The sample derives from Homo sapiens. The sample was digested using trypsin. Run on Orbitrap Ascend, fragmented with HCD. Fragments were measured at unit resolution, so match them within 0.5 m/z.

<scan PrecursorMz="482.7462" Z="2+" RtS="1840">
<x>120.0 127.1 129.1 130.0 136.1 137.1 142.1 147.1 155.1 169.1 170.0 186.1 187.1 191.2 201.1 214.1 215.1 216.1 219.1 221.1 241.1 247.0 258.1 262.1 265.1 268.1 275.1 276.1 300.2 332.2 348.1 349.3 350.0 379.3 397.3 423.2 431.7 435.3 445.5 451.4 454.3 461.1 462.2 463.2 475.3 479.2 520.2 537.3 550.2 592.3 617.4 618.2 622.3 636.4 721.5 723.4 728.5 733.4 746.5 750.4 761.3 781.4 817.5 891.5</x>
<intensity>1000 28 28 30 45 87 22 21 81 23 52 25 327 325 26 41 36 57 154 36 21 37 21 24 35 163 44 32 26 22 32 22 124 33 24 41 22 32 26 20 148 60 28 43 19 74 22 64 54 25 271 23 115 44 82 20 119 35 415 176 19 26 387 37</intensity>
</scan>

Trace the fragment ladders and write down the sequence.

Neutral mass 963.478 Da (precursor m/z 482.7462, 2+).

Here is the y series, read from the C-terminus and starting from water plus a proton (19.018):
y ion 155.1: +136.1 = an unread stretch
y ion 268.1: +113.0 = L/I
y ion 397.3: +129.2 = E
y ion 454.3: +57.0 = G
y ion 617.4: +163.1 = Y
y ion 746.5: +129.1 = E
y ion 817.5: +71.0 = A
Going from the last y ion to the whole peptide (MH+): 147.0 = F

The b series is read from the N-terminus and starts from a proton (1.007):
b2 219.1: +218.1 = a gap that may be A + F, or A + M(+15.99), or M + S (this step gives no order)
b3 348.1: +129.0 = E

Sequence with mass gaps: FAEYGEL[136.1]. Any L could be I.

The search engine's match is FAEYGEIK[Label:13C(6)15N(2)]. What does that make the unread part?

136.1 = K[Label:13C(6)15N(2)] (calculated 136.109)
The whole peptide comes to 963.479 Da, against 963.478 measured.

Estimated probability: 99%
Fragment ions: 136.1 -> immonium Y | 137.1 -> y1-H2O | 155.1 -> y1 | 191.2 -> a2 | 201.1 -> b2-H2O | 219.1 -> b2 | 268.1 -> y2 | 348.1 -> b3 | 379.3 -> y3-H2O | 397.3 -> y3 | 454.3 -> y4 | 550.2 -> b5-H2O | 617.4 -> y5 | 618.2 -> y5 13C | 746.5 -> y6 | 817.5 -> y7